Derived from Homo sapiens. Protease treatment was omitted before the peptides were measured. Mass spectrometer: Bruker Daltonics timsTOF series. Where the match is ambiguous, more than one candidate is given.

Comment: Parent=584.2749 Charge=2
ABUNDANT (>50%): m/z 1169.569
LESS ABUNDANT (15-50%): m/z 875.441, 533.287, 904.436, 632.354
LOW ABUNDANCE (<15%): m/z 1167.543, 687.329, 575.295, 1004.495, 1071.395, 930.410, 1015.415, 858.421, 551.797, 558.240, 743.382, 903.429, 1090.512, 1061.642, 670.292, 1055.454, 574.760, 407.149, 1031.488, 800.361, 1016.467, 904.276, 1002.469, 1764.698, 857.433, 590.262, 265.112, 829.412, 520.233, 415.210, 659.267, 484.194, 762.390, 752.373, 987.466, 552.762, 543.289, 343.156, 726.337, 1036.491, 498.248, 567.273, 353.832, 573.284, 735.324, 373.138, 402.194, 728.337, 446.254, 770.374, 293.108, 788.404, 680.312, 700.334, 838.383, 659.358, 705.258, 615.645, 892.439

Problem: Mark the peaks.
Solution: y4 at 446.25, y5 +S at 533.29, y6 +V at 632.35, y8 +NE at 875.44, y9 +E at 1004.50, b2 +YE at 293.11, b3 +N at 407.15, y7-H2O at 743.38, y8-H2O at 857.43, y8-NH3 at 858.42, y9-NH3 at 987.47, b6-NH3 at 705.26, a2 at 265.11, precursor at 1167.54, int. NEV at 343.16, int. SKEG at 402.19

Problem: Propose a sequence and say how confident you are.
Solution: {"YENEVSKEGL": "very strong"}

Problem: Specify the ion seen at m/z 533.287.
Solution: m/z 533.287 represents y5, namely the last 5 residues (SKEGL), charge 1+.

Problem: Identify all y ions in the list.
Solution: y4, y5, y6, y8 and y9.

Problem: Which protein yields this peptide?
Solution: Transcriptional repressor CTCF (CTCF, P49711), residues 138 to 147.